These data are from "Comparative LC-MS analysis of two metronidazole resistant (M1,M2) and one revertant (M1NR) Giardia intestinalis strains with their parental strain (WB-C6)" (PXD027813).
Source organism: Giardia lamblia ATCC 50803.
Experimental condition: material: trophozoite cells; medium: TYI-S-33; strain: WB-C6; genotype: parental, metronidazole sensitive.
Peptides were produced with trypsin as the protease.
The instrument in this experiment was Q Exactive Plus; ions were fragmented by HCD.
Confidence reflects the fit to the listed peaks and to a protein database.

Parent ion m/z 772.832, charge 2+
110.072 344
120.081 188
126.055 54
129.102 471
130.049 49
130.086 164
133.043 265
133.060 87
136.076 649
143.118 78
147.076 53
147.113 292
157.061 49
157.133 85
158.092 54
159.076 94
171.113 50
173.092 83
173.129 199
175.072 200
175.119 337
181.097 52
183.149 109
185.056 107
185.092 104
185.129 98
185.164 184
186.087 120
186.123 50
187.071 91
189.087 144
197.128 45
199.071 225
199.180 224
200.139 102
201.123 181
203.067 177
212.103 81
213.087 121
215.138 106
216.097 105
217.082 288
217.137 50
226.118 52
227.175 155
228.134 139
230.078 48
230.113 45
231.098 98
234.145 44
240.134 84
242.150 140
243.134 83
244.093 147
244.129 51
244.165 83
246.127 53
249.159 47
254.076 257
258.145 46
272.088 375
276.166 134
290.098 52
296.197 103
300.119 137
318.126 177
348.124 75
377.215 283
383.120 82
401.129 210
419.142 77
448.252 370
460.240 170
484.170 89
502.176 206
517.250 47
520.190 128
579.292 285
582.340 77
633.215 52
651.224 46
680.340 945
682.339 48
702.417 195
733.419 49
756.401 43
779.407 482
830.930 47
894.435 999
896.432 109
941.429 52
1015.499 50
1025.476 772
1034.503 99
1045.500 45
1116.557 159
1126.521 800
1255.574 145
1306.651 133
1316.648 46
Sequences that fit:
* DSSETMDVTMATTR - 99%
Modifications: none
Formula: C59H101N17O27S2
Calculated monoisotopic mass: 1543.6494 Da
Matched intensity: 52%
From protein: Uncharacterized protein (GL50803_0016648, A8BE31)
Location: 174-187
Taxon: Giardia intestinalis
Measured neutral mass: 1543.649 Da
Ions assigned:
158.092 → y1-NH3
173.092 → AT internal
173.129 → VT-CO internal
175.072 → a2
175.119 → y1
185.056 → b2-H2O
189.087 → SE-CO internal
199.071 → SE-H2O internal
201.123 → VT internal
203.067 → b2
213.087 → ET-H2O internal
217.082 → SE internal
231.098 → ET internal
272.088 → b3-H2O
276.166 → y2
290.098 → b3
348.124 → TMD internal
377.215 → y3
401.129 → b4-H2O
419.142 → b4
448.252 → y4
502.176 → b5-H2O
520.190 → b5
579.292 → y5
633.215 → b6-H2O
651.224 → b6
680.340 → y6
779.407 → y7
894.435 → y8
1025.476 → y9
1126.521 → y10
1255.574 → y11